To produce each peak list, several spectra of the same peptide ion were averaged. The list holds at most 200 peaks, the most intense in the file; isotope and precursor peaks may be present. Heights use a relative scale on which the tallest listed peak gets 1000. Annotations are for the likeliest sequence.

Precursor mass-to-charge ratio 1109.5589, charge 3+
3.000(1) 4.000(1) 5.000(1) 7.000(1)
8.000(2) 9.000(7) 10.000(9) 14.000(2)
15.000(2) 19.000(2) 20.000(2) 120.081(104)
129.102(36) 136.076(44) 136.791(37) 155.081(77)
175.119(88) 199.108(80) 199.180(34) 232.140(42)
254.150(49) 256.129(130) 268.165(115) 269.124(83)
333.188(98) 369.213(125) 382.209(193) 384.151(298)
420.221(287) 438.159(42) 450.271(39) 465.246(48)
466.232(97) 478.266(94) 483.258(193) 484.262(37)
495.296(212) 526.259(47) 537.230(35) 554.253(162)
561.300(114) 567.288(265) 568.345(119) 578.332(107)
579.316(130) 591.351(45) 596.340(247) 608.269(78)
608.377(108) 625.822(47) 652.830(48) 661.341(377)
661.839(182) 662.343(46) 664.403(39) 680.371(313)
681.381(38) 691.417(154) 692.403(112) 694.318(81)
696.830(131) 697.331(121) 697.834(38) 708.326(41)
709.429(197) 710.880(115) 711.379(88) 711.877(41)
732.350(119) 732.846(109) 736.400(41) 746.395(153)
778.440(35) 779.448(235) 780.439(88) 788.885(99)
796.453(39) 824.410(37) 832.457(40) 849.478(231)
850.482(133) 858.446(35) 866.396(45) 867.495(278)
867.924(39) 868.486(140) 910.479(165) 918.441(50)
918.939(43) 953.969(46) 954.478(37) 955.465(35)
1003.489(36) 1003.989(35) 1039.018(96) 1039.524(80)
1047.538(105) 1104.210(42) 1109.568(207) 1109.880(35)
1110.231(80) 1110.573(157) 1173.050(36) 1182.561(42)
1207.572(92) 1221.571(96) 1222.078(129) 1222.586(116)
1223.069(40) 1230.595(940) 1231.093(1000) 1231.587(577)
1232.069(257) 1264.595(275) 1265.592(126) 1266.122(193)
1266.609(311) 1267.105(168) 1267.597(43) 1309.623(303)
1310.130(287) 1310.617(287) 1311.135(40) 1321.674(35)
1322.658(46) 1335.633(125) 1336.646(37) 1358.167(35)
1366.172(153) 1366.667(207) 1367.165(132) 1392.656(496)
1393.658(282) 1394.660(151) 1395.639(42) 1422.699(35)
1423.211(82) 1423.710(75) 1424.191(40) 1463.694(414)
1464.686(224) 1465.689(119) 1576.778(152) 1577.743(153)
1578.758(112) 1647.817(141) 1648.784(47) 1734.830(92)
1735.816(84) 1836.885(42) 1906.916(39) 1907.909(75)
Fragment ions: y1 +R at 175.12, y2 +G at 232.14, y3 +T at 333.19, y4 +S at 420.22, y5 +F at 567.29, y6 +L at 680.37, y7 +V at 779.45, y8 +M at 910.48, y9 +H at 1047.54, y10 +C[+57.0215] at 1207.57, y11 +G at 1264.60, y12 +A at 1335.63, y13 +G at 1392.66, y13++ at 696.83, y14 +A at 1463.69, y14++ at 732.35, y15 +L at 1576.78, y15++ at 788.89, y16 +A at 1647.82, y16++ at 824.41, y17 +S at 1734.83, y17++ at 867.92, y18++ +T at 918.44, y19 +A at 1906.92, y19++ at 953.97, y20++ +V at 1003.49, y21++ +A at 1039.02, y25++ at 1230.60, y26++ +A at 1266.12, y27++ +S at 1309.62, y28++ +L at 1366.17, y29++ +L at 1422.70, b2 +TP at 199.11, b3 +G at 256.13, b4 +L at 369.21, b5 +N at 483.26, b6 +L at 596.34, b7 +L at 709.43, b8 +S at 796.45, b9 +A at 867.50, b14 at 1321.67, y24-H2O++ at 1173.05, y25-H2O++ at 1221.57, b5-H2O at 465.25, b5-NH3 at 466.23, b6-H2O at 578.33, b6-NH3 at 579.32, b7-H2O at 691.42, b7-NH3 at 692.40, b8-H2O at 778.44, b9-H2O at 849.48, a6 at 568.35, parent+++ at 1109.57, int PG at 155.08, int PGL at 268.17, int PGN at 269.12, int PGLN at 382.21, int PGND at 384.15, int PGLNL at 495.30, int PGNDAV at 554.25, int PGLNLL at 608.38, imm(F) at 120.08, b5 M+1 at 484.26, y6 M+1 at 681.38, y13++ M+1 at 697.33, y13++ M+2 at 697.83, y14++ M+1 at 732.85, y7 M+1 at 780.44, b9-H2O M+1 at 850.48, b9 M+1 at 868.49, y18++ M+1 at 918.94, y19++ M+1 at 954.48, y20++ M+1 at 1003.99, y21++ M+1 at 1039.52, y25-H2O++ M+1 at 1222.08, y25-H2O++ M+2 at 1222.59, y25-H2O++ M+3 at 1223.07, y25++ M+1 at 1231.09, y25++ M+2 at 1231.59, y25++ M+3 at 1232.07, y11 M+1 at 1265.59, y26++ M+1 at 1266.61, y26++ M+2 at 1267.11, y26++ M+3 at 1267.60, y27++ M+1 at 1310.13, y27++ M+2 at 1310.62, y27++ M+3 at 1311.14, b14 M+1 at 1322.66, y12 M+1 at 1336.65, y28++ M+1 at 1366.67, y28++ M+2 at 1367.17, y13 M+1 at 1393.66, y13 M+2 at 1394.66, y29++ M+1 at 1423.21, y29++ M+2 at 1423.71, y29++ M+3 at 1424.19, y14 M+1 at 1464.69, y14 M+2 at 1465.69, y17 M+1 at 1735.82, y19 M+1 at 1907.91
Best hit: TPGLNLLSAPGNDAVATSALAGAGC[+57.0215]HMVLFSTGR (confidence 0.99)
PTMs: carbamidomethylation on C25
Explained intensity: 84%
From protein: Altronate dehydratase (uxaA, P42604)
Location: 383-416
Residues the ladder does not order: T1-P2, P10-D13

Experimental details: Organism of origin: Escherichia coli. Fragmentation method: HCD.